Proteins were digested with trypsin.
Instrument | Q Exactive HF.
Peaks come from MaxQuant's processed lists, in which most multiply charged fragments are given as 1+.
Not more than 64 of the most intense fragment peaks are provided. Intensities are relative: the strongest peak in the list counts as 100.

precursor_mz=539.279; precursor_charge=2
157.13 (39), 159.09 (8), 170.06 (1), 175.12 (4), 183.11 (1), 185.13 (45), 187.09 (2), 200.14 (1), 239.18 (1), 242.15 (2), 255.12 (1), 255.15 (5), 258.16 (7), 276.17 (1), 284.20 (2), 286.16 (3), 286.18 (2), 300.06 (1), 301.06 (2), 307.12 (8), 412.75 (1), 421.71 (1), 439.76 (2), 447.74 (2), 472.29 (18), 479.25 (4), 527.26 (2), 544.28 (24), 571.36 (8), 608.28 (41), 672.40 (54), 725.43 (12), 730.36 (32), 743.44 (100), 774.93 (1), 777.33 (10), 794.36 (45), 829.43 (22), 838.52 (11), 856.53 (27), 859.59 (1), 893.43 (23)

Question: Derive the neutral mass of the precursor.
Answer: The expression (m/z − 1.00728) × 2 evaluates to 1076.543 Da.

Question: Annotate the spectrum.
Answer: 157.13: a2; 159.09: Imm-W; 175.12: y1; 185.13: b2; 276.17: y2; 284.20: b3; 544.28: y5-CH4SO; 608.28: y5; 730.36: y6-CH4SO; 777.33: y6-NH3; 794.36: y6; 829.43: y7-CH4SO; 893.43: y7

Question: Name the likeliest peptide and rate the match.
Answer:
1) AIVWGM[+15.9949]QTR: secure

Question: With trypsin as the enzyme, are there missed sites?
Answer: Missed sites: 0.